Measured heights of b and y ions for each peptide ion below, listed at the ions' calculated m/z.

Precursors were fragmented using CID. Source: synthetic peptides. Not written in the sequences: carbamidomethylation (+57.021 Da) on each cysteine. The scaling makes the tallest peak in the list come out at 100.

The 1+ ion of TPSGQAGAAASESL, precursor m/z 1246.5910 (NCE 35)
348.177	1	y3
435.209	2	y4
471.220	7	b5
506.246	5	y5
542.257	16	b6
577.283	6	y6
599.278	4	b7
648.320	3	y7
670.315	23	b8
705.341	18	y8
741.353	28	b9
776.378	46	y9
812.390	63	b10
899.422	27	b11
904.437	11	y10
961.458	28	y11
1028.464	100	b12
1048.491	42	y12
1115.496	52	b13
1145.543	16	y13

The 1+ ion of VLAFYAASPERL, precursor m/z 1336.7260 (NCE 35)
417.246	1	y3
431.265	1	b4
514.298	12	y4
594.329	5	b5
601.330	9	y5
665.366	8	b6
672.367	8	y6
736.403	7	b7
743.405	11	y7
823.435	6	b8
906.468	12	y8
920.488	1	b9
1049.530	3	b10
1053.536	10	y9
1124.573	16	y10
1205.631	100	b11
1237.658	4	y11

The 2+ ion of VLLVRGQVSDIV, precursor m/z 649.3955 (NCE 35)
213.160	3	b2
231.170	3	y2
319.721	1	b6++
326.244	4	b3
346.197	1	y3
425.312	2	b4
433.229	11	y4
433.285	11	b8++
437.243	1	y8++
532.298	7	y5
534.314	100	b10++
543.319	7	y10++
581.413	14	b5
590.856	74	b11++
599.861	2	y11++
638.435	1	b6
660.356	1	y6
717.378	4	y7
766.493	12	b7
865.562	34	b8
873.479	6	y8
952.594	8	b9
972.547	6	y9
1067.621	40	b10
1085.631	5	y10
1180.705	3	b11
1198.715	1	y11

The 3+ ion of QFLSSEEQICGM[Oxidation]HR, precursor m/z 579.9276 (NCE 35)
175.119	2	y1
230.110	1	y3++
276.134	4	b2
312.178	1	y2
338.636	4	y5++
389.218	1	b3
395.178	3	y6++
459.208	16	y7++
459.213	16	y3
476.250	1	b4
516.235	10	y4
523.729	9	y8++
563.282	9	b5
588.250	8	y9++
631.766	60	y10++
675.282	100	y11++
676.265	28	y5
692.325	1	b6
731.824	25	y12++
782.332	3	b13++
789.349	3	y6
821.368	1	b7
917.408	2	y7
949.426	1	b8
1046.451	1	y8
1062.510	1	b9
1279.562	1	b11
1349.557	1	y11

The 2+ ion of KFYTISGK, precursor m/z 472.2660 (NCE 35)
147.113	1	y1
204.134	2	y2
253.153	1	y5++
270.644	1	b4++
276.171	4	b2
291.166	5	y3
327.186	1	b5++
334.684	1	y6++
370.703	1	b6++
399.213	1	b7++
404.250	3	y4
439.234	2	b3
505.298	8	y5
540.282	1	b4
653.366	3	b5
668.361	48	y6
740.398	2	b6
797.419	4	b7
815.430	100	y7

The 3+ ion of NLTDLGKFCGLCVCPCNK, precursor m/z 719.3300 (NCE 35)
211.097	3	y3++
228.134	7	b2
261.156	5	y2
329.182	2	b3
339.639	2	y5++
389.173	3	y6++
421.186	3	y3
444.209	3	b4
445.243	4	b8++
469.188	4	y7++
518.239	23	y4
525.258	1	b9++
553.769	5	b10++
554.241	6	y9++
557.293	6	b5
610.311	3	b11++
614.314	4	b6
634.256	3	y10++
678.270	14	y5
690.326	18	b12++
739.860	7	b13++
771.838	1	y12++
777.338	19	y6
819.875	15	b14++
856.891	13	y14++
868.402	4	b15++
889.478	3	b8
937.369	16	y7
948.417	8	b16++
964.928	100	y16++
1005.439	22	b17++
1049.508	2	b9
1050.453	1	y8
1106.530	1	b10
1107.474	2	y9
1219.614	2	b11
1267.505	1	y10
1379.645	1	b12

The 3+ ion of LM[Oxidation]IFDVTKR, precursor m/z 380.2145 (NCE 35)
152.111	1	y2++
175.119	2	y1
202.634	1	y3++
252.169	23	y4++
261.127	12	b2
303.214	3	y2
309.682	2	y5++
374.211	3	b3
383.216	1	y6++
404.262	8	y3
439.758	100	y7++
503.330	3	y4
513.276	43	y8++
521.279	1	b4
618.357	6	y5
636.306	5	b5
735.375	1	b6
765.425	2	y6
836.422	1	b7
878.509	1	y7

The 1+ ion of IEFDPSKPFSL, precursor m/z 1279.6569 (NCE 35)
463.255	14	y4
505.229	2	b4
591.350	11	y5
602.282	2	b5
678.382	3	y6
689.314	8	b6
775.435	100	y7
817.409	30	b7
890.462	5	y8
914.462	2	b8
1037.530	13	y9
1061.530	8	b9
1148.562	17	b10
1166.573	14	y10

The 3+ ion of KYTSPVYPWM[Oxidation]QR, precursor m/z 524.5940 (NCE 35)
152.092	1	y2++
175.119	1	y1
197.110	1	b3++
225.610	1	y3++
289.153	2	b5++
292.166	1	b2
303.178	2	y2
338.687	5	b6++
367.176	100	y5++
393.213	2	b3
420.219	29	b7++
448.708	52	y6++
450.213	7	y3
468.745	8	b8++
480.245	3	b4
498.242	1	y7++
546.768	1	y8++
561.785	1	b9++
577.298	3	b5
590.284	1	y9++
635.302	3	b10++
636.292	7	y4
640.808	1	y10++
676.366	60	b6
699.332	2	b11++
722.340	2	y11++
733.345	65	y5
839.430	46	b7
896.408	6	y6
995.477	1	y7
1092.530	1	y8
1122.562	1	b9